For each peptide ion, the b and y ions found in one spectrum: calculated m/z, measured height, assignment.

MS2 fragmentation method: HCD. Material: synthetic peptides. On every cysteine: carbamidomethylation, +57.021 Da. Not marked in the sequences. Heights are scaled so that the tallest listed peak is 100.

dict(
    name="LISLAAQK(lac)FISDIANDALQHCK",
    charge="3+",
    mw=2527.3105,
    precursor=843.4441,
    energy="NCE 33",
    mass=[147.113, 227.175, 314.207, 427.292, 498.329],
    I=[26, 100, 86, 8, 8],
    label=["y(1)", "b(2)", "b(3)", "b(4)", "b(5)"]
)

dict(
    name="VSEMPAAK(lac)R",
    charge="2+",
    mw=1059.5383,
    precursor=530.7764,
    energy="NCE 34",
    mass=[175.119, 187.108, 259.158, 307.685, 316.150, 373.205, 375.235, 446.272, 447.191, 517.309, 614.362, 745.403, 874.445, 961.477],
    I=[9, 8, 1, 19, 15, 2, 1, 4, 1, 8, 100, 18, 16, 17],
    label=["y(1)", "b(2)", "y(4)^2+", "y(5)^2+", "b(3)", "y(6)^2+", "y(2)", "y(3)", "b(4)", "y(4)", "y(5)", "y(6)", "y(7)", "y(8)"]
)

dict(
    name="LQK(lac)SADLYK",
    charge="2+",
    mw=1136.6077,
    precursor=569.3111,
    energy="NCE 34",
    mass=[147.113, 242.150, 310.176, 423.260, 442.266, 448.740, 512.769, 529.298, 538.287, 609.324, 696.356, 715.362, 828.446, 896.472, 1024.531],
    I=[44, 47, 34, 27, 16, 5, 6, 5, 14, 16, 76, 5, 4, 100, 9],
    label=["y(1)", "b(2)", "y(2)", "y(3)", "b(3)", "y(7)^2+", "y(8)^2+", "b(4)", "y(4)", "y(5)", "y(6)", "b(6)", "b(7)", "y(7)", "y(8)"]
)

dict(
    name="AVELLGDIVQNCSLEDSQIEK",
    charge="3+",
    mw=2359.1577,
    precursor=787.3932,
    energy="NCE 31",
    mass=[147.113, 171.113, 276.155, 300.155, 389.239, 413.239, 517.298, 526.324, 583.345, 604.330, 698.372, 719.357, 775.362, 811.456, 831.904, 848.400, 910.524, 961.484, 1031.012, 1038.583, 1048.516, 1208.546, 1312.657, 1322.589, 1450.648, 1512.773, 1971.933],
    I=[62, 88, 30, 100, 15, 69, 14, 16, 8, 16, 46, 18, 23, 45, 6, 49, 4, 25, 6, 5, 73, 12, 13, 34, 15, 2, 1],
    label=["y(1)", "b(2)", "y(2)", "b(3)", "y(3)", "b(4)", "y(4)", "b(5)", "b(6)", "y(5)", "b(7)", "y(6)", "y(13)^2+", "b(8)", "y(14)^2+", "y(7)", "b(9)", "y(8)", "y(18)^2+", "b(10)", "y(9)", "y(10)", "b(12)", "y(11)", "y(12)", "b(14)", "b(18)"]
)

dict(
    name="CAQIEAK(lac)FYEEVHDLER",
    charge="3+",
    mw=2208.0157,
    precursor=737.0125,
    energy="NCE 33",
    mass=[175.119, 304.162, 335.169, 384.704, 417.246, 449.225, 513.746, 532.273, 595.278, 668.812, 669.331, 768.400, 768.870, 804.389, 868.910, 897.442, 925.452, 1026.485, 1189.548, 1336.617, 1536.733, 1607.770, 1736.813],
    I=[25, 10, 15, 7, 45, 3, 7, 39, 15, 27, 76, 43, 22, 16, 22, 30, 14, 72, 100, 91, 16, 11, 9],
    label=["y(1)", "y(2)", "y(5)^2+", "y(6)^2+", "y(3)", "y(7)^2+", "y(8)^2+", "y(4)", "y(9)^2+", "y(10)^2+", "y(5)", "y(6)", "y(11)^2+", "y(12)^2+", "y(13)^2+", "y(7)", "y(14)^2+", "y(8)", "y(9)", "y(10)", "y(11)", "y(12)", "y(13)"]
)

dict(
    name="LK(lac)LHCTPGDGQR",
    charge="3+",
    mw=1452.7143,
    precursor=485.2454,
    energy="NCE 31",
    mass=[175.119, 180.603, 238.117, 282.679, 303.178, 314.207, 315.154, 360.199, 365.678, 427.292, 475.226, 532.247, 564.350, 570.764, 629.300, 730.348, 922.482],
    I=[45, 1, 2, 8, 3, 23, 47, 41, 1, 5, 11, 41, 16, 1, 100, 13, 1],
    label=["y(1)", "y(3)^2+", "y(4)^2+", "b(4)^2+", "y(2)", "b(2)", "y(6)^2+", "y(3)", "y(7)^2+", "b(3)", "y(4)", "y(5)", "b(4)", "y(10)^2+", "y(6)", "y(7)", "b(7)"]
)

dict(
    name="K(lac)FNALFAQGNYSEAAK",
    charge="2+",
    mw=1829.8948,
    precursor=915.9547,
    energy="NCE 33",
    mass=[147.113, 218.150, 289.187, 348.192, 418.230, 462.235, 505.262, 533.272, 646.356, 668.325, 685.341, 782.368, 793.424, 839.389, 864.461, 967.448, 1038.485, 1185.553, 1298.638, 1369.675, 1483.718, 1630.786],
    I=[8, 12, 19, 52, 12, 75, 32, 69, 11, 19, 1, 14, 4, 60, 2, 27, 76, 100, 33, 18, 23, 4],
    label=["y(1)", "y(2)", "y(3)", "b(2)", "y(4)", "b(3)", "y(5)", "b(4)", "b(5)", "y(6)", "y(13)^2+", "y(7)", "b(6)", "y(8)", "b(7)", "y(9)", "y(10)", "y(11)", "y(12)", "y(13)", "y(14)", "y(15)"]
)

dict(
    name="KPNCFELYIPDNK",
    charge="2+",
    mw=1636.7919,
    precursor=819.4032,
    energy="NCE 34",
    mass=[147.113, 226.155, 261.156, 376.183, 473.235, 586.320, 776.340, 889.424, 1052.487, 1138.578, 1165.571, 1377.651],
    I=[22, 6, 46, 8, 100, 5, 10, 15, 28, 8, 32, 7],
    label=["y(1)", "b(2)", "y(2)", "y(3)", "y(4)", "y(5)", "b(6)", "b(7)", "b(8)", "y(9)", "b(9)", "b(11)"]
)

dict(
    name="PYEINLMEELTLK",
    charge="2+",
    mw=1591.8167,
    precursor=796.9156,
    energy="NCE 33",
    mass=[147.113, 260.197, 261.123, 361.245, 390.166, 474.329, 503.250, 603.371, 617.293, 732.414, 861.417, 863.454, 976.538, 990.460, 1090.581, 1119.503, 1203.665, 1332.708, 1495.771],
    I=[24, 16, 74, 19, 100, 17, 15, 19, 7, 21, 3, 41, 27, 4, 60, 5, 35, 42, 17],
    label=["y(1)", "y(2)", "b(2)", "y(3)", "b(3)", "y(4)", "b(4)", "y(5)", "b(5)", "y(6)", "b(7)", "y(7)", "y(8)", "b(8)", "y(9)", "b(9)", "y(10)", "y(11)", "y(12)"]
)

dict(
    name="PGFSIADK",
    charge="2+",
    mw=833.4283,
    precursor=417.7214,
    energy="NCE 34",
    mass=[147.113, 155.081, 262.140, 302.150, 333.177, 389.182, 446.261, 502.266, 533.293, 680.361, 688.330, 737.383],
    I=[70, 84, 65, 22, 100, 24, 25, 5, 48, 20, 4, 94],
    label=["y(1)", "b(2)", "y(2)", "b(3)", "y(3)", "b(4)", "y(4)", "b(5)", "y(5)", "y(6)", "b(7)", "y(7)"]
)

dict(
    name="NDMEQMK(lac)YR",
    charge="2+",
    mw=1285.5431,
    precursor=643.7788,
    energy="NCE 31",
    mass=[175.119, 230.077, 335.173, 338.182, 361.118, 490.160, 538.298, 618.219, 669.339, 749.259, 797.397, 926.440, 1057.480, 1172.507],
    I=[81, 100, 2, 36, 32, 9, 49, 2, 49, 1, 70, 86, 44, 4],
    label=["y(1)", "b(2)", "y(4)^2+", "y(2)", "b(3)", "b(4)", "y(3)", "b(5)", "y(4)", "b(6)", "y(5)", "y(6)", "y(7)", "y(8)"]
)

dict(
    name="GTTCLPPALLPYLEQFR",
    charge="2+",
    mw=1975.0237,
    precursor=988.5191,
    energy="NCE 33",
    mass=[159.076, 175.119, 420.155, 450.246, 533.239, 579.289, 673.877, 692.373, 722.403, 798.381, 855.436, 911.466, 952.489, 1065.573, 1178.657, 1249.694, 1346.747, 1443.799, 1556.884],
    I=[3, 10, 2, 3, 1, 2, 2, 2, 39, 1, 2, 1, 42, 16, 8, 7, 23, 100, 3],
    label=["b(2)", "y(1)", "b(4)", "y(3)", "b(5)", "y(4)", "y(11)^2+", "y(5)", "y(12)^2+", "b(8)", "y(6)", "b(9)", "y(7)", "y(8)", "y(9)", "y(10)", "y(11)", "y(12)", "y(13)"]
)

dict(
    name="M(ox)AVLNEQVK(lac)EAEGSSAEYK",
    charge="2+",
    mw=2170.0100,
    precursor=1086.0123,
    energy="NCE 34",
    mass=[147.113, 219.080, 310.176, 318.148, 431.232, 439.219, 471.214, 510.256, 545.275, 597.288, 674.318, 684.320, 741.341, 802.376, 870.384, 941.421, 1070.464, 1270.580, 1369.648, 1497.707, 1626.749, 1740.792],
    I=[8, 52, 26, 100, 7, 5, 8, 10, 4, 13, 8, 8, 35, 4, 19, 31, 29, 43, 15, 9, 7, 7],
    label=["y(1)", "b(2)", "y(2)", "b(3)", "b(4)", "y(3)", "y(9)^2+", "y(4)", "b(5)", "y(5)", "b(6)", "y(6)", "y(7)", "b(7)", "y(8)", "y(9)", "y(10)", "y(11)", "y(12)", "y(13)", "y(14)", "y(15)"]
)

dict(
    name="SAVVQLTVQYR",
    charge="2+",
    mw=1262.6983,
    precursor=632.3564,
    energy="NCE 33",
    mass=[159.076, 175.119, 258.145, 338.182, 357.213, 466.241, 666.357, 779.441],
    I=[1, 37, 3, 28, 62, 20, 84, 100],
    label=["b(2)", "y(1)", "b(3)", "y(2)", "b(4)", "y(3)", "y(5)", "y(6)"]
)